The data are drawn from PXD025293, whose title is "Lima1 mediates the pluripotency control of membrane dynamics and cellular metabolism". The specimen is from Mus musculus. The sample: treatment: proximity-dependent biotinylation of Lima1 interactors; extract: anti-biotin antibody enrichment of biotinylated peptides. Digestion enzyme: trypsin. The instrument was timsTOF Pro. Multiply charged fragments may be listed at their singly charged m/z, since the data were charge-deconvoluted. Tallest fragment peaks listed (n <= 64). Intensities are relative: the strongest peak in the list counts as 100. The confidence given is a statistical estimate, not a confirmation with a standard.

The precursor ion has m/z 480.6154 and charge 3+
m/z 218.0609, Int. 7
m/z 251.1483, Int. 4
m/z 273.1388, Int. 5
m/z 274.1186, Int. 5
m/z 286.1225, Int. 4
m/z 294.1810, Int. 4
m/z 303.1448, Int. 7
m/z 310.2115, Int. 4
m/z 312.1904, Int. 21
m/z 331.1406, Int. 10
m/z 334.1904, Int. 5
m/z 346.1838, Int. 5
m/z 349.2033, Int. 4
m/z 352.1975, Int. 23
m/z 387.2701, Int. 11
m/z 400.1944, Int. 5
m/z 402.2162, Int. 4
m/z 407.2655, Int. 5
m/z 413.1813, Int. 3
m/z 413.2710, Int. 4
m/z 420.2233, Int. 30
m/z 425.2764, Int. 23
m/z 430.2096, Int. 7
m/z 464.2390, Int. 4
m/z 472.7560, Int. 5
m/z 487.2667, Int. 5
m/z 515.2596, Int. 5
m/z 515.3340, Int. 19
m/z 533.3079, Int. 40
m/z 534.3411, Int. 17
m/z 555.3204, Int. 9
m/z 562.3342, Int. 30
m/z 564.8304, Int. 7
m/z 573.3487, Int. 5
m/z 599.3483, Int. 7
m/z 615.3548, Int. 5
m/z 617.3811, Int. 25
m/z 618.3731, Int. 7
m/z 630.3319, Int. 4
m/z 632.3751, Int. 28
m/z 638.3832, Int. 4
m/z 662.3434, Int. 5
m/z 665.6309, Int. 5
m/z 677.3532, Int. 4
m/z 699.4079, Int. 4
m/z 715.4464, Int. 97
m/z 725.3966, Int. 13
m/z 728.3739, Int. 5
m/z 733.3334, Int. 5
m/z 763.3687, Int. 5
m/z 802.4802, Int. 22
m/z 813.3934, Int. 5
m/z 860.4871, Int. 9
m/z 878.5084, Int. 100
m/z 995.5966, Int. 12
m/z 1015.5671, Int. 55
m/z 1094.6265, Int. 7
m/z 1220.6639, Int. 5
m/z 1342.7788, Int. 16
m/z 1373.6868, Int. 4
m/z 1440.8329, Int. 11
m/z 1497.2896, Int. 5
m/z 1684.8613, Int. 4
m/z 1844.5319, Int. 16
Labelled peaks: 251.15 (int(LH)), 294.18 (b3-H2O+), 312.19 (b3+), 352.20 (int(TLH)), 387.27 (y3+), 400.19 (int(HYV)), 407.27 (b4-H2O+), 425.28 (b4+), 515.26 (int(TLHY)), 515.33 (y4+), 534.34 (a5+), 562.33 (b5+), 564.83 (y9++), 599.35 (y5-NH3+), 615.35 (y10++), 715.45 (y6+), 725.40 (b6+), 860.49 (y7-H2O+), 878.51 (y7+), 1015.57 (y8+), 1342.78 (y11+)
Plausible peptides:
1. PITLHYVTQVIR (prob. 99%)
PTMs: none
Molecular formula: C67H110N18O17
Matched intensity: 57%
Bonds covered: 8 of 11
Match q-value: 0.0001
Species: Mus musculus
Observed mass: 1438.824 Da
Cleavage: one end was not made by the enzyme